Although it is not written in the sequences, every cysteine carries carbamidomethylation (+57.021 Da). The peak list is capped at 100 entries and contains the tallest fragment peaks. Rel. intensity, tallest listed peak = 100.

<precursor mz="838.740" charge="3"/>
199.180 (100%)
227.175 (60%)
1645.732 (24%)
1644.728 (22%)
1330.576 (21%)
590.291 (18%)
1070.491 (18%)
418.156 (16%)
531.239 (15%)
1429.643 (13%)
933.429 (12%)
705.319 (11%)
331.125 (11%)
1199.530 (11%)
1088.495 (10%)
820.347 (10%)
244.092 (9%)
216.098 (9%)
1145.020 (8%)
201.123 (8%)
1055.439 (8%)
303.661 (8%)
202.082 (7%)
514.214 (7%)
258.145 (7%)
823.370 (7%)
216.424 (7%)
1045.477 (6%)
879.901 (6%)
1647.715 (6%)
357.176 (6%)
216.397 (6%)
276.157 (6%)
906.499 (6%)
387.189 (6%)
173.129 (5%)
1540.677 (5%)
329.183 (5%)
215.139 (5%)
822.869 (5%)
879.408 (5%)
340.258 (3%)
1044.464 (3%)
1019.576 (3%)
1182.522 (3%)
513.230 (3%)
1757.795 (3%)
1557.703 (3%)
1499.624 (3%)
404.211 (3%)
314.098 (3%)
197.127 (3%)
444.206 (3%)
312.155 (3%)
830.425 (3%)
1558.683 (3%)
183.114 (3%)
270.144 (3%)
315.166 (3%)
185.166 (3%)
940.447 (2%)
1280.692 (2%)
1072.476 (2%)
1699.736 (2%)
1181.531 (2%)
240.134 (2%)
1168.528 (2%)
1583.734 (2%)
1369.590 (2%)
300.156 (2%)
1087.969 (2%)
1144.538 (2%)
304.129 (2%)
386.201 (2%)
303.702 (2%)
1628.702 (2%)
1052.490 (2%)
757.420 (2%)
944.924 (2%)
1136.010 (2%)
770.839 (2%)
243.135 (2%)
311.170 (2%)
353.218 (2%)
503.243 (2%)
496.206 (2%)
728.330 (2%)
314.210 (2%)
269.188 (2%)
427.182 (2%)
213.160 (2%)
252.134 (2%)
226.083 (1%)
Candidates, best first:
1. IILSSNEISQVMEHLDDWQEK | fairly confident, 90%
Mods: none
Cleavages seen: 16 of 20
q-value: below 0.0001
Taxon: Streptococcus mutans
Residues whose order the peaks leave open: S5-E7, E20-K21
Labelled peaks: LS-28 internal = 173.13; LS-18 internal = 183.11; a2 = 199.18; LS internal = 201.12; SN internal = 202.08; EI-28 internal = 215.14; SQ internal = 216.10; NE-18 internal = 226.08; b2 = 227.18; EI internal = 243.14; NE internal = 244.09; y2-18 = 258.15; y2 = 276.16; ISQ-18 internal = 311.17; ILS internal = 314.21; SQV internal = 315.17; ISQ internal = 329.18; SNE internal = 331.13; b3 = 340.26; NEI internal = 357.18; y3-18 = 386.20; y3-17 = 387.19; y3 = 404.21; SSNE internal = 418.16; SNEI internal = 444.21; y4 = 590.29; y5 = 705.32; b7 = 757.42; y12-17(2+) = 770.84; y6 = 820.35; y13(2+) = 822.87; y13(2+) M+1 = 823.37; y14(2+) = 879.41; y7 = 933.43; y17(2+) = 1044.46; y8-18 = 1052.49; y8 = 1070.49; y18(2+) = 1087.97; y19-17(2+) = 1136.01; y19(2+) = 1144.54; y9-18 = 1181.53; y9-17 = 1182.52; y9 = 1199.53; y10 = 1330.58; y11 = 1429.64; y12-17 = 1540.68; y12 = 1557.70; y13 = 1644.73; y13 M+1 = 1645.73; y14 = 1757.80

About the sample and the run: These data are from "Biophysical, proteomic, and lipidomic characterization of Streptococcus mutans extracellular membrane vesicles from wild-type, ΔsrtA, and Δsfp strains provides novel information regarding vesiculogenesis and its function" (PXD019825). The sample is from Streptococcus mutans serotype C. The sample: material: cytoplasmic membrane; medium: Terleckyj defined medium; genotype: wild type. Enzyme used for proteolysis: trypsin. Spectra from Q Exactive HF.